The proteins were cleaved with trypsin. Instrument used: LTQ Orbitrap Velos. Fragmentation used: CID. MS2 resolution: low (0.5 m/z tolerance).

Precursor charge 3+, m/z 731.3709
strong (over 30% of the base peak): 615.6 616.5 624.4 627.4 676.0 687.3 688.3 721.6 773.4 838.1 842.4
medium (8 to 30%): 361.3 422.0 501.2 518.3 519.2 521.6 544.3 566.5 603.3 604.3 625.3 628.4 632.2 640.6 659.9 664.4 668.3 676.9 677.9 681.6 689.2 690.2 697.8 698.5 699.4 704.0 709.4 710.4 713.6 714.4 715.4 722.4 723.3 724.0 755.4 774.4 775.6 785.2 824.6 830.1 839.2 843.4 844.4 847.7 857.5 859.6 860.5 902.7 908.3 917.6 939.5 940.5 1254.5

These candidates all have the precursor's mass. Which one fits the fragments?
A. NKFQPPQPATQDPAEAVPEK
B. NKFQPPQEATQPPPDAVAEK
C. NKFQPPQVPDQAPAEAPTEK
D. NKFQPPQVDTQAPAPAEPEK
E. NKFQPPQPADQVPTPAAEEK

C; NKFQPPQVPDQAPAEAPTEK. b and y ions matched to peaks: 6 for A, 5 for B, 16 for C, 8 for D and 10 for E.

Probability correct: 0.99
Assigned peaks: [(501.2, "b4-17"), (518.3, "b4"), (519.2, "b4+i"), (521.6, "y10^2"), (627.4, "y12^2"), (640.6, "b11^2"), (676.0, "b12^2"), (824.6, "b15^2"), (838.1, "y16^2"), (842.4, "y8"), (843.4, "y8+i"), (939.5, "b8")]